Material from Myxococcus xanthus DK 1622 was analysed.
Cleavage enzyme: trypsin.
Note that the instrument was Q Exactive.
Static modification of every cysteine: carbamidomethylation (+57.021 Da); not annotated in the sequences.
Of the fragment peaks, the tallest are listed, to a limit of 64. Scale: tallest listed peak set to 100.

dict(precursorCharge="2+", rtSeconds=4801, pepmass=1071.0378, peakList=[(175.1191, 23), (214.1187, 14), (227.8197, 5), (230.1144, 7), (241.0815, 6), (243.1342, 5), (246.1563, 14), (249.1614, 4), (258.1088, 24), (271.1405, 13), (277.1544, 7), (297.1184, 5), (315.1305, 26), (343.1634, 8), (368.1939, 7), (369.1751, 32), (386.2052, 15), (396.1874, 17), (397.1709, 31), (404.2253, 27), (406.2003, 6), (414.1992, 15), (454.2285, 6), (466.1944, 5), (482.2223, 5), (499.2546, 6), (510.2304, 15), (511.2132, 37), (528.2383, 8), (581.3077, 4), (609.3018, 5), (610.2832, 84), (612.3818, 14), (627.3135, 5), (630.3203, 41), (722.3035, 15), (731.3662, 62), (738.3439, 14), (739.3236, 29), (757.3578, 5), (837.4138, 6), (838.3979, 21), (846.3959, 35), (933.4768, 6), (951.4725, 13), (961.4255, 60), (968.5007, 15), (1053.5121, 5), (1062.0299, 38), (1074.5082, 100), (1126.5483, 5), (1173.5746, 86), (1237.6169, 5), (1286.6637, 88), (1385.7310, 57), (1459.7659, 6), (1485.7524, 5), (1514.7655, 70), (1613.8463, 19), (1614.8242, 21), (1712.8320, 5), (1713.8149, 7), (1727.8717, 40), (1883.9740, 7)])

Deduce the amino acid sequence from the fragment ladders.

The precursor has m/z 1071.0378 and charge 2+, which gives a neutral mass of 2140.061 Da.

Start at 19.018 (water plus a proton) and follow the y series from the C-terminus:
y1 175.1191: +156.1013 = R
y2 246.1563: +71.0372 = A
y4 404.2253: +158.0690 = a mass that would fit A + S, or G + T
y6 630.3203: +226.0950 = a mass that would fit E + P
y7 731.3662: +101.0459 = T
y8 846.3959: +115.0297 = D
y9 961.4255: +115.0296 = D
y10 1074.5082: +113.0827 = L/I
y11 1173.5746: +99.0664 = V
y12 1286.6637: +113.0891 = L/I
y13 1385.7310: +99.0673 = V
y14 1514.7655: +129.0345 = E
y15 1613.8463: +99.0808 = V
y16 1727.8717: +114.0254 = N
y ion 1883.9740: +156.1023 = a mass that would fit R, or G + V
Mass difference, last y ion to MH+: 257.09 = a mass that would fit C(+57.02) + P, or E + Q

b series read N-terminus first; origin at a proton (1.007):
b2 258.1088: +257.1015 = a mass that would fit A + W, or C(+57.02) + P, or E + Q
b3 315.1305: +57.0217 = G
b4 414.1992: +99.0687 = V
b5 528.2383: +114.0391 = N
b6 627.3135: +99.0752 = V
b ion 968.5007: +341.1872 = unidentified residues

Sequence with mass gaps: {257.1015}GVNVEVLVLDDT{226.0950}{158.0690}AR. L is written for L/I.

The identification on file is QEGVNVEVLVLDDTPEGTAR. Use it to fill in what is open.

Gap 257.1015 -> QE (257.101)
Gap 226.0950 -> PE (226.095)
Gap 158.0690 -> GT (158.069)
Calculated mass 2140.065 Da; observed 2140.061 Da.

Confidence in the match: very strong, 99%
Explained peaks: 175.1191 (y1); 214.1187 (int VN); 230.1144 (a2); 241.0815 (b2-NH3); 246.1563 (y2); 258.1088 (b2); 271.1405 (int GVN); 297.1184 (b3-H2O); 315.1305 (b3); 343.1634 (int NVE); 386.2052 (a4); 396.1874 (b4-H2O); 397.1709 (b4-NH3); 404.2253 (y4); 414.1992 (b4); 510.2304 (b5-H2O); 511.2132 (b5-NH3); 528.2383 (b5); 609.3018 (b6-H2O); 610.2832 (b6-NH3); 627.3135 (b6); 630.3203 (y6); 731.3662 (y7); 738.3439 (b7-H2O); 739.3236 (b7-NH3); 837.4138 (b8-H2O); 838.3979 (b8-NH3); 846.3959 (y8); 933.4768 (y18-H2O^2); 951.4725 (b9-NH3); 961.4255 (y9); 968.5007 (b9); 1062.0299 (prec-H2O^2); 1074.5082 (y10); 1173.5746 (y11); 1286.6637 (y12); 1385.7310 (y13); 1514.7655 (y14); 1613.8463 (y15); 1727.8717 (y16); 1883.9740 (y18)